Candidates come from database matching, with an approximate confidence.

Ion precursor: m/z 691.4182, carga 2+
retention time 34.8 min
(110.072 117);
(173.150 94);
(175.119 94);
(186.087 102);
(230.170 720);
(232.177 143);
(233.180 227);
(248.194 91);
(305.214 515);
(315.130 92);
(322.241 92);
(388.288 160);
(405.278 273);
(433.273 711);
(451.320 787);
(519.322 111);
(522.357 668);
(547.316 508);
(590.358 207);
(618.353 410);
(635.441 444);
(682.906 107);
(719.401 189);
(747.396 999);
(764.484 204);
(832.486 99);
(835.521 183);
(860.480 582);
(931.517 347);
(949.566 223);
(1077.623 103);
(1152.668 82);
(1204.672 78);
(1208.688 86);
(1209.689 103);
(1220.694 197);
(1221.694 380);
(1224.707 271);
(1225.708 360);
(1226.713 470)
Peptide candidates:
1) [TMTpro]-QNAELAK[TMTpro] | very high
Chemical formula: C48[13C]14H106N12[15N]4O18 | Monoisotopic mass: 1380.8222 Da | Mass error: -0.3 ppm | Intensity explained: 67% | Backbone bonds with an ion: 6 of 6
Assigned peaks:
ion	m/z
internal-NA	186.087
intact tag	305.214
internal-NAE	315.130
a(1)+	405.278
b(1)+	433.273
y(1)+	451.320
a(2)+	519.322
y(2)+	522.357
b(2)+	547.316
a(3)+	590.358
b(3)+	618.353
y(3)+	635.441
p-NH3++	682.906
a(4)+	719.401
b(4)+	747.396
y(4)+	764.484
a(5)+	832.486
y(5)+	835.521
b(5)+	860.480
b(6)+	931.517
y(6)+	949.566

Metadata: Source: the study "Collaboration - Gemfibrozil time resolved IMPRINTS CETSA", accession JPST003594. The specimen is from Homo sapiens. Recorded for this sample: strain: PC3; fraction: 8. The sample was digested using trypsin. Acquisition details: instrument Q Exactive, fragmentation HCD.